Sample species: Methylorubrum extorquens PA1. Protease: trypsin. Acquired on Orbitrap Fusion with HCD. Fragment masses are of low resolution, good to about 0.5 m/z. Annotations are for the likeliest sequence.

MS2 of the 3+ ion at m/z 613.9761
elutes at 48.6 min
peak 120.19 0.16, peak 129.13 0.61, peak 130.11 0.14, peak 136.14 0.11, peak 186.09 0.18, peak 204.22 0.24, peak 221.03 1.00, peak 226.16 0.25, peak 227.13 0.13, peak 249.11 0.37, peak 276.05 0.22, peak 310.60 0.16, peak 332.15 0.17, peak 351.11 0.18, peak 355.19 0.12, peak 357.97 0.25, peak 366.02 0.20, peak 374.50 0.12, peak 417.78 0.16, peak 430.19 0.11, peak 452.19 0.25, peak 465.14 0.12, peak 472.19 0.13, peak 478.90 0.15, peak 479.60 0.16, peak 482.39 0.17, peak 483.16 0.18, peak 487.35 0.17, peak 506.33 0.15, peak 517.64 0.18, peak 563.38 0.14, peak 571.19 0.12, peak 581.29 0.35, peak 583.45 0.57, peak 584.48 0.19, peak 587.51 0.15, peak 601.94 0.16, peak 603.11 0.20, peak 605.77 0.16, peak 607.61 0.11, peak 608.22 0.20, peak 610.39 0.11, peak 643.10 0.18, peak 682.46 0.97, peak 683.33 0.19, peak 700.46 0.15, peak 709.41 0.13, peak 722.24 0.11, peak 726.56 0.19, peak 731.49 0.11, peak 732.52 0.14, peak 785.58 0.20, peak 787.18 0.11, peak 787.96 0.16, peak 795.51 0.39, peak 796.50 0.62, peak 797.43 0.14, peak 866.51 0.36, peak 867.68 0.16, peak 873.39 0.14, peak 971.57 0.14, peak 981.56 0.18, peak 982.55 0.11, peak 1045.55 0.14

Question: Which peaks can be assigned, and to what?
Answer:
| m/z | ion |
|---|---|
| 204.22 | y(2) +GK |
| 351.11 | y(3) +F |
| 452.19 | y(4) +T |
| 581.29 | y(5) +E |
| 682.46 | y(6) +T |
| 795.51 | y(7) +L |
| 866.51 | y(8) +A |
| 981.56 | y(9) +D |
| 732.52 | y(13)^2 |
| 796.50 | y(14)^2 +K |
| 249.11 | b(2) +TF |
| 731.49 | b(6) |
| 430.19 | b(7)^2 +Q |
| 1045.55 | b(9) +DA |
| 129.13 | y(1)-18 |
| 186.09 | y(2)-18 |
| 478.90 | b(8)-18^2 |
| 221.03 | a(2) |
| 608.22 | precursor-18^3 |
| 120.19 | imm F |
| 683.33 | y(6) isotope |
| 867.68 | y(8) isotope |
| 982.55 | y(9) isotope |

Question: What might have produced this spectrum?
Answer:
* TFKPEQQDALTETFGK, 0.99

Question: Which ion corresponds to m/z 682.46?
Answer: m/z 682.46 corresponds to y(6), i.e. the last 6 residues (TETFGK), charge 1+.

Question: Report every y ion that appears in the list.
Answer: y2, y3, y4, y5, y6, y7, y8, y9, y13 and y14.

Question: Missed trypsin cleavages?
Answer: No.

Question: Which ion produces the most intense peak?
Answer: m/z 221.03 is labelled a(2), which refers to the first 2 residues (TF), charge 1+, minus CO.